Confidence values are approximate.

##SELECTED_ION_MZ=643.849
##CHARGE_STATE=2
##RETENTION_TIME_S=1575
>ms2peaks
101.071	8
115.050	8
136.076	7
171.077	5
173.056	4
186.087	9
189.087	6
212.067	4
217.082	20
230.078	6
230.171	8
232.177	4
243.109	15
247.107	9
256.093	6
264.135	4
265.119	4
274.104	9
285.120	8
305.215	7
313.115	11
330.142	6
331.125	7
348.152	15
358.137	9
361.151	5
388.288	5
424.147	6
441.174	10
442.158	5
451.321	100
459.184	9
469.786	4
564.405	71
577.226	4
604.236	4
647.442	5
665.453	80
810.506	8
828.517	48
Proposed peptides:
  TDGGQYTLK[+304.2071] | confident
Formula: C50[13C]7H92N12[15N]2O19
Share of listed intensity explained: 87%
Organism: Mus musculus
Observed mass: 1285.683 Da
Residues whose order the peaks leave open: T1-D2
Assigned peaks: 101.071 imm Q, 115.050 internal GG, 136.076 imm Y, 173.056 internal DG, 186.087 internal GQ, 189.087 a2+, 217.082 b2+, 230.078 internal DGG, 243.109 internal GGQ, 247.107 internal YT-H2O, 256.093 b3-H2O+, 265.119 internal YT, 274.104 b3+, 305.215 cleaved tag, 313.115 b4-H2O+, 331.125 b4+, 358.137 internal DGGQ, 441.174 b5-H2O+, 442.158 b5-NH3+, 451.321 y1+, 459.184 b5+, 469.786 y5-H2O++, 564.405 y2+, 604.236 b6-H2O+, 647.442 y3-H2O+, 665.453 y3+, 810.506 y4-H2O+, 828.517 y4+

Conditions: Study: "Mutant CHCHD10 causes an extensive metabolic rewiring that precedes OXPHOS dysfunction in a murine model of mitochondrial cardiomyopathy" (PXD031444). The sample was obtained from Mus musculus. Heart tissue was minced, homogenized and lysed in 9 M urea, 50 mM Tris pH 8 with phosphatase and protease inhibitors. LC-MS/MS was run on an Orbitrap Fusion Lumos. Recorded for this sample: material: heart. Cleaved with trypsin. Which instrument and fragmentation? Orbitrap Fusion Lumos and HCD.